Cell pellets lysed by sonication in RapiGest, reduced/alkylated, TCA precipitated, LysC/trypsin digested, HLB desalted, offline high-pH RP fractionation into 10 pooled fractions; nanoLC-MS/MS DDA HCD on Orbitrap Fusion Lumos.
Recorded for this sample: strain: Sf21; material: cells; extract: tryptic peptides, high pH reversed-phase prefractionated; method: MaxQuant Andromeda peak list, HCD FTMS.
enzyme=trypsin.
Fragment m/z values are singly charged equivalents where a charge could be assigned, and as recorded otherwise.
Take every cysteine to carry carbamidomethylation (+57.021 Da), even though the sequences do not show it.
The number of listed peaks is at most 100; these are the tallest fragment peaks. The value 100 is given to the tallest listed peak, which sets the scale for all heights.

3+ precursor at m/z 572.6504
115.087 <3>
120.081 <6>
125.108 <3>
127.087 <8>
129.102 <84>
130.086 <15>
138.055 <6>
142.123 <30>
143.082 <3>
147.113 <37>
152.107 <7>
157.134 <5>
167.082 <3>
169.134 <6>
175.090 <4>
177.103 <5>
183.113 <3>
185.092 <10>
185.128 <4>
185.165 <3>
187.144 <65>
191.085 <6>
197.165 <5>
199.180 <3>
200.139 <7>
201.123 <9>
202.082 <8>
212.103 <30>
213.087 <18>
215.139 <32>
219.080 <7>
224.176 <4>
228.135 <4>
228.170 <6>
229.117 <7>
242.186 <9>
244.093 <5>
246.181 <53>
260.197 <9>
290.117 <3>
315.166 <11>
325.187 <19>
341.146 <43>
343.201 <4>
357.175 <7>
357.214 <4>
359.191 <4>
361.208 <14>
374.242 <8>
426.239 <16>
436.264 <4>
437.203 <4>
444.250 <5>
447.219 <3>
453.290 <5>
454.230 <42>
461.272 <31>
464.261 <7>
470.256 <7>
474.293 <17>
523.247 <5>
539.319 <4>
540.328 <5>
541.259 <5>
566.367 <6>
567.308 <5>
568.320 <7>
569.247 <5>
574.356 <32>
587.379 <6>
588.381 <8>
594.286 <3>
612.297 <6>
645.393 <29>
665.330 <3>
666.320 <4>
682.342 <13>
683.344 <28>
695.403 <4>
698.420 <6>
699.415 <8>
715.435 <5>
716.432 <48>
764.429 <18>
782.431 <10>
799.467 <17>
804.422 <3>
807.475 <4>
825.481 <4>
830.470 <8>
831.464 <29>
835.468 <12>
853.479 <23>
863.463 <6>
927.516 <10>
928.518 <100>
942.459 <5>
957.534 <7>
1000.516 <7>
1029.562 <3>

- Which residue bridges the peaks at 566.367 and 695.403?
  Gap of 129.036 observed, consistent with residue mass 129.043 for glutamate (E).

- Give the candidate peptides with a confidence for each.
  * KLPNIESAM[Oxidation]AALSNLK [near certain]

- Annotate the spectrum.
  129.10: y1-H2O; 130.09: y1-NH3; 147.11: y1; 224.18: b2-H2O; 242.19: b2; 260.20: y2; 290.12: int AM[Oxidation]A; 315.17: int LSN; 325.19: int LPN; 343.20: int AALS; 357.18: int NIE; 357.21: y3-NH3; 374.24: y3; 444.25: y4-NH3; 454.23: int PNIE; 461.27: y4; 541.26: int PNIES; 566.37: b5; 574.36: y5; 612.30: int PNIESA; 645.39: y6; 695.40: b6; 698.42: y7-H2O; 716.43: y7; 764.43: b7-H2O; 799.47: y8-CH4SO; 825.48: a8; 835.47: b8-H2O; 853.48: b8; 863.46: y8; 957.53: y10-CH4SO; 1000.52: b9